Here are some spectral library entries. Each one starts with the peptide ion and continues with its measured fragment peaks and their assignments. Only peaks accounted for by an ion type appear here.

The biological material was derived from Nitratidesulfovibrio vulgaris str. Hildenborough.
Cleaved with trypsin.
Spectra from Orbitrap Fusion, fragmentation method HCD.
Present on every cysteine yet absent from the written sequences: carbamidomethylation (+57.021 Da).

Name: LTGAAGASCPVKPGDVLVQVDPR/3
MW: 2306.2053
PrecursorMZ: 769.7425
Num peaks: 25
159.077 2 internal-TG
187.145 14 a2
197.129 2 b2-H2O
213.160 3 internal-VL
215.140 9 b2
230.114 9 internal-TGA
244.166 3 a3
254.151 8 b3-H2O
272.173 100 y2
301.153 4 internal-TGAA
312.157 8 internal-VDP
315.203 4 a4
325.225 4 internal-PVK
343.199 3 b4
614.327 7 y5
759.943 4 y14^2
839.960 4 y15^2
883.471 3 y16^2
925.550 3 y8
947.501 12 y18^2
948.000 17 y18^2 13C
983.015 4 y19^2
1047.051 11 y21^2
1047.547 20 y21^2 13C
1194.652 20 y11
ID confidence: firm